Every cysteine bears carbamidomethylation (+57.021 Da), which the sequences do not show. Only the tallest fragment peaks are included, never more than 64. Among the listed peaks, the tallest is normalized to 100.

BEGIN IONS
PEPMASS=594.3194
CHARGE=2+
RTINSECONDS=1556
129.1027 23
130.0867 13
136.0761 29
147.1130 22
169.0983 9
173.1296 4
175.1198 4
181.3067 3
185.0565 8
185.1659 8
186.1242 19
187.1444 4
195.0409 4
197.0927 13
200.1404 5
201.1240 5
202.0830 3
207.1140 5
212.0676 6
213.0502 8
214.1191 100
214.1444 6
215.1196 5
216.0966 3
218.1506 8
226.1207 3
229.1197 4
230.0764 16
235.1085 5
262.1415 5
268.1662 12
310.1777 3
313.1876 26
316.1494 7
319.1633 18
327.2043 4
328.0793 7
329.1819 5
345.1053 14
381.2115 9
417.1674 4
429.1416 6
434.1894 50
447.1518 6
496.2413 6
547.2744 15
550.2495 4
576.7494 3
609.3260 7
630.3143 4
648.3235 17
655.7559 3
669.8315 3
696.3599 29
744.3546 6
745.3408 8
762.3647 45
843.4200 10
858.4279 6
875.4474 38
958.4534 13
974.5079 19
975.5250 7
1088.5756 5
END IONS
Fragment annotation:
* 147.11 = y1 +K
* 262.14 = y2 +D
* 319.16 = y3 +G
* 434.19 = y4 +N[+0.9840]
* 547.27 = y5 +L
* 648.32 = y6 +T
* 762.36 = y7 +N
* 875.45 = y8 +L
* 974.51 = y9 +V
* 214.12 = b2 +VN
* 313.19 = b3 +V
* 129.10 = y1-H2O
* 130.09 = y1-NH3
* 417.17 = y4-NH3
* 630.31 = y6-H2O
* 316.15 = y6-NH3^2+
* 744.35 = y7-H2O
* 745.34 = y7-NH3
* 858.43 = y8-NH3
* 197.09 = b2-NH3
* 186.12 = a2
* 201.12 = internal LN[+0.9840]-CO
* 216.10 = internal NT
* 229.12 = internal LN[+0.9840]
* 327.20 = internal NVL
* 329.18 = internal LNT
Possible identities: {"VNVLNTLN[+0.9840]GDK": "99%"}
PTMs: deamidation on N8 | Calculated mass: 1186.6194 Da | Precursor error: +4.1 ppm | Share of listed intensity explained: 62% | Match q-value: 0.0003 | Measured neutral mass: 1186.624 Da

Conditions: Proteolytic enzyme: trypsin. Fragmentation used: HCD.